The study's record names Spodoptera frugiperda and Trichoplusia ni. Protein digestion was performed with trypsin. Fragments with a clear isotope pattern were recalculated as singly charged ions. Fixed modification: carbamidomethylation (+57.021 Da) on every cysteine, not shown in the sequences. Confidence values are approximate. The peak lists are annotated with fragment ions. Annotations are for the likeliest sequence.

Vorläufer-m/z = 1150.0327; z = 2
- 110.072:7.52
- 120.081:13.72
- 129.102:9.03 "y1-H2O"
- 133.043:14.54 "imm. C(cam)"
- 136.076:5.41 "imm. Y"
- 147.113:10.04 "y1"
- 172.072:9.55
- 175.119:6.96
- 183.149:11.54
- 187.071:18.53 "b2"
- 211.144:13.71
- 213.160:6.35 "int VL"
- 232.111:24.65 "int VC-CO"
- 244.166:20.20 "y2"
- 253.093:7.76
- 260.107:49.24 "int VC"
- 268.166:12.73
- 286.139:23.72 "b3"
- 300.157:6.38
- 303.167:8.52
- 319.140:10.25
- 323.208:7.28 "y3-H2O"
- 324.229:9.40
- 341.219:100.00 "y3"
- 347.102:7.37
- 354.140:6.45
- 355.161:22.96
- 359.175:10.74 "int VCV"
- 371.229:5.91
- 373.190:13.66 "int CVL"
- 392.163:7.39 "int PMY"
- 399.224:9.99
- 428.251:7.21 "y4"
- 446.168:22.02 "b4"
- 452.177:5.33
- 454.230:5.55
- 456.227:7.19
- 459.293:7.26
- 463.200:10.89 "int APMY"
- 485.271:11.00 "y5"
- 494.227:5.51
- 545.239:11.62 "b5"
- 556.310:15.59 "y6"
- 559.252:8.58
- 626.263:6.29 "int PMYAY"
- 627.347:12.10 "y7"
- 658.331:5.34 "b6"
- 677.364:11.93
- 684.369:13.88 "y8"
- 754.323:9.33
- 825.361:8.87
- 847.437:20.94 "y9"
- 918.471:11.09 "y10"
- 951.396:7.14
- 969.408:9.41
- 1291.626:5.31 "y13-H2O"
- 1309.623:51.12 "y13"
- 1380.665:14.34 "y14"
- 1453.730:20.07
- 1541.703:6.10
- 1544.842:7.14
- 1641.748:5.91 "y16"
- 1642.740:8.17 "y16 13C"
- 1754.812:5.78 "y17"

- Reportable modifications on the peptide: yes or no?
  No, nothing to report.

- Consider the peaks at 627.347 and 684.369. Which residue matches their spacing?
  The separation is 57.022, consistent with glycine (G) at residue mass 57.021.

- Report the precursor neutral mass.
  The m/z less the proton mass (1.00728), all multiplied by 2, is 2298.051 Da.

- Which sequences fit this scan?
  {"GEVCVLTCAPMYAYGAAGSPPK": "very strong"}